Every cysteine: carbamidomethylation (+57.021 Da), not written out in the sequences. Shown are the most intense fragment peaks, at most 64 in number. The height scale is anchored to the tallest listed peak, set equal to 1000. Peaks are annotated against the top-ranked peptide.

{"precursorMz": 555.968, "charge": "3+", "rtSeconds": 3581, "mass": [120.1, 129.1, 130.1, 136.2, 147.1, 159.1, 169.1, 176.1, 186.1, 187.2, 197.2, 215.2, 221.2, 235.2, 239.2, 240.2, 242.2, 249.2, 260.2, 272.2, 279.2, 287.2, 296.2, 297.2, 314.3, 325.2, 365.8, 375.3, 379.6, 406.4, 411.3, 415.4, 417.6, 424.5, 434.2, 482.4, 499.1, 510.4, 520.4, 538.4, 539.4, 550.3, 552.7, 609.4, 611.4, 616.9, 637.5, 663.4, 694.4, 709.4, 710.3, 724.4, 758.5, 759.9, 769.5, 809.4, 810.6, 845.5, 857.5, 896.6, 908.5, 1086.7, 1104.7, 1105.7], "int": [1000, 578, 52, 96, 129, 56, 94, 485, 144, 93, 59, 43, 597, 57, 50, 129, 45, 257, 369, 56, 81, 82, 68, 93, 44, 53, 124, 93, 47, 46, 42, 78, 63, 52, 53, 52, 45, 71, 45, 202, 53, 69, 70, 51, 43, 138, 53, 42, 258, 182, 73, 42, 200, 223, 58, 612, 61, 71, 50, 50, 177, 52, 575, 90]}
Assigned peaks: 120.1 = Imm-F | 129.1 = y1-H2O | 136.2 = Imm-Y | 147.1 = y1 | 221.2 = a2 | 249.2 = b2 | 260.2 = y2 | 375.3 = y3 | 434.2 = b4 | 538.4 = y4 | 539.4 = y4 13C | 616.9 = y11++ | 694.4 = y6 | 709.4 = y13++ | 758.5 = b7 | 759.9 = y14++ | 809.4 = y7 | 810.6 = y7 13C | 857.5 = b8 | 908.5 = y8 | 1086.7 = y10-H2O | 1104.7 = y10 | 1105.7 = y10 13C
Sequence: FTGQKPVVN(+0.98)GVYDLK
P(correct): 0.99
Modifications: deamidation on N9
Formula: C77H120N18O23
Explained intensity: 66%
Cleavages seen: 11 of 14
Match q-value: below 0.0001
Observed mass: 1664.882 Da

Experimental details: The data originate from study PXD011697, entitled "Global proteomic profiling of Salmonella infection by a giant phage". Organism(s): Salmonella phage SPN3US. The sample: material: cells; medium: M9CA medium with glucose. Digested with trypsin. MS used: Orbitrap Fusion Lumos. Fragment tolerance: 0.5 m/z.